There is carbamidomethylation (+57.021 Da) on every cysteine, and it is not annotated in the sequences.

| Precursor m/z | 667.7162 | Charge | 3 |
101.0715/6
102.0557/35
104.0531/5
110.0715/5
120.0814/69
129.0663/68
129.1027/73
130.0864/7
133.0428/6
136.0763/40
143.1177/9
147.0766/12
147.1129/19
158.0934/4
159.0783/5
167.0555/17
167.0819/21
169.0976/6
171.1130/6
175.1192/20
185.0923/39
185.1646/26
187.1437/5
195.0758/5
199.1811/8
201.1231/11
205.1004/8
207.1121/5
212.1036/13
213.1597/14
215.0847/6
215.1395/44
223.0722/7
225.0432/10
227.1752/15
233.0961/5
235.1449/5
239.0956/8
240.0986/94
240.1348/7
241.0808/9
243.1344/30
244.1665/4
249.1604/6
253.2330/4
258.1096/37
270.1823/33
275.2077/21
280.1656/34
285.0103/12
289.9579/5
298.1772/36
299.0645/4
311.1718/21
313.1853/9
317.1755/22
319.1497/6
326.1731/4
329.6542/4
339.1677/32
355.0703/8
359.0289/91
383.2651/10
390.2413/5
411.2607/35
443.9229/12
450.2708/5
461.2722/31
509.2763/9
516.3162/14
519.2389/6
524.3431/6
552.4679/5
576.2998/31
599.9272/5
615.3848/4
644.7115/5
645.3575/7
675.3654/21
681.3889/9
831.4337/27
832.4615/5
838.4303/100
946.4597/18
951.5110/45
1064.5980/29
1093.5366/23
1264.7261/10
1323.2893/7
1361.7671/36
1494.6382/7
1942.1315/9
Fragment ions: 147.1129 (y1 +K), 275.2077 (y2 +K), 461.2722 (y4 +GE), 576.2998 (y5 +D), 675.3654 (y6 +V), 838.4303 (y7 +Y), 951.5110 (y8 +I), 1064.5980 (y9 +L), 1264.7261 (y11 +SI), 1361.7671 (y12 +P), 681.3889 (y12^2), 258.1096 (b2 +EQ), 129.1027 (y1-H2O), 130.0864 (y1-NH3), 240.0986 (b2-H2O), 241.0808 (b2-NH3), 339.1677 (b3-H2O), 509.2763 (b5-H2O), 102.0557 (a1), 270.1823 (internal-VLG), 280.1656 (internal-LPS-H2O), 298.1772 (internal-LPS), 383.2651 (internal-VLGL), 390.2413 (internal-LIY), 411.2607 (internal-LPSI), 524.3431 (internal-PSILI), 101.0715 (immonium Q), 136.0763 (immonium Y)
Suggested sequence: EQVLGLPSILIYVDGEKK
Confidence in the match: 0.99
Other candidates: -
Molecular formula: C92H153N21O28
Precursor error: +3.7 ppm
Intensity explained: 49%
Cleavages seen: 11 of 17
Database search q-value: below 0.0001
Source protein: Thioredoxin (HMPREF9195_02120, A0AA87TEA1)
Location: 67-84
Precursor neutral mass: 2000.127 Da
Stretches of unproven order: E1-Q2, V3-L6, S8-I9, G15-E16

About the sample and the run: Recorded for this sample: material: cell pellet. Enzyme used for proteolysis: trypsin. Mass spectrometer: Q Exactive.